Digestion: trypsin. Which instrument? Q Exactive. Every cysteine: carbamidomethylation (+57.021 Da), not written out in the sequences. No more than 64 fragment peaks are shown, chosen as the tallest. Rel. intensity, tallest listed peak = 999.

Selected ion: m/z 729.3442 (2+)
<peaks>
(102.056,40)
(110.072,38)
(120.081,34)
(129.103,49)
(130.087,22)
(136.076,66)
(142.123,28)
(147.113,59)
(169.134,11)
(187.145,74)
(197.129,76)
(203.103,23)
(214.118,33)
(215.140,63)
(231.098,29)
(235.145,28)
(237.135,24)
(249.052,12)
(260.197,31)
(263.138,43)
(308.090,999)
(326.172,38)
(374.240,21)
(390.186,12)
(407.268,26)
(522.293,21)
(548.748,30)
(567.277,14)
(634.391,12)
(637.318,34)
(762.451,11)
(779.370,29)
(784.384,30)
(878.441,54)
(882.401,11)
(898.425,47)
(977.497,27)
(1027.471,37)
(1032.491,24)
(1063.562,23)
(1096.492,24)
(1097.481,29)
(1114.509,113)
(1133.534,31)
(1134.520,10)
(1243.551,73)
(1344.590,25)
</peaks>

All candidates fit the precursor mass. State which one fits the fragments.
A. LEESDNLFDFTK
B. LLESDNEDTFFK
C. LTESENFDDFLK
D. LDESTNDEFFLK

Choose C, LTESENFDDFLK.

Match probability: 99%
Peaks accounted for:
* 102.056 = E immonium
* 120.081 = F immonium
* 129.103 = y1-H2O
* 130.087 = y1-NH3
* 147.113 = y1
* 187.145 = a2
* 197.129 = b2-H2O
* 215.140 = b2
* 260.197 = y2
* 326.172 = b3-H2O
* 407.268 = y3
* 522.293 = y4
* 548.748 = y9-H2O(2+)
* 637.318 = y5
* 784.384 = y6
* 898.425 = y7
* 1027.471 = y8
* 1096.492 = y9-H2O
* 1097.481 = y9-NH3
* 1114.509 = y9
* 1243.551 = y10
* 1344.590 = y11